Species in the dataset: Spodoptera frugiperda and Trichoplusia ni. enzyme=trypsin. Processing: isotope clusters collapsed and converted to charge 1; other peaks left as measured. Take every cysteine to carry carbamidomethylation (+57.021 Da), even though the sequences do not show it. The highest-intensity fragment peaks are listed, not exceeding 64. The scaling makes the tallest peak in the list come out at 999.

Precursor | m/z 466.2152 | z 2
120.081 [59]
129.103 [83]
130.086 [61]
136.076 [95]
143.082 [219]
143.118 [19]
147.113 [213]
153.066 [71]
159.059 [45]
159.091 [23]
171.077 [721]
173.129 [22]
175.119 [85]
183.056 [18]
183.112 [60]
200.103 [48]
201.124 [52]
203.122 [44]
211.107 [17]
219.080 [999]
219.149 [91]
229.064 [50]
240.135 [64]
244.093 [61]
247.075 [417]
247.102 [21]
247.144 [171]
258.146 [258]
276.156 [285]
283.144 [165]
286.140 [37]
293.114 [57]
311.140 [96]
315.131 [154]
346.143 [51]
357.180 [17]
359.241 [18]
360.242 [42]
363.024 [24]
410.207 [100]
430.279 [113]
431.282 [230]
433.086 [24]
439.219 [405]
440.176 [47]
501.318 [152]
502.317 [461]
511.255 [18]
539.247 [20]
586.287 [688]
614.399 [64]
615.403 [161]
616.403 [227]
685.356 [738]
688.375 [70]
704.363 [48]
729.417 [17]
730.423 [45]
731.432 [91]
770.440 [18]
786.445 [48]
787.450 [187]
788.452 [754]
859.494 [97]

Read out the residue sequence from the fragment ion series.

Precursor record: m/z 466.2152 | charge 2+ | neutral mass 930.416 Da.

y ions: C-terminus first, starting mass water plus a proton (19.018):
y1 147.113: +128.095 = K
y2 276.156: +129.043 = E
y3 439.219: +163.063 = Y
y4 586.287: +147.068 = F
y5 685.356: +99.069 = V
Delta (MH+ - last y): 246.07 = a gap that could be D + M

b ladder (N-terminus first), start = proton (1.007):
b2 247.075: +246.068 = a gap that could be D + M
b3 346.143: +99.068 = V

Together the steps give <246.068>VFYEK, with each open stretch written as its mass.

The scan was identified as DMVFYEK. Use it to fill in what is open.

DM weighs 246.067, for the gap of 246.068.
The whole peptide comes to 930.416 Da, against 930.416 measured.

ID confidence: 95%
Peak labels: imm. F at 120.081, y1-H2O at 129.103, y1-NH3 at 130.086, imm. Y at 136.076, y1 at 147.113, a2 at 219.080, int(VF-CO) at 219.149, b2-H2O at 229.064, b2 at 247.075, int(VF) at 247.144, y2-H2O at 258.146, y2 at 276.156, int(FY-CO) at 283.144, int(YE) at 293.114, int(FY) at 311.140, b3 at 346.143, int(VFY) at 410.207, y3 at 439.219, int(VFYE) at 539.247, y4 at 586.287, y5 at 685.356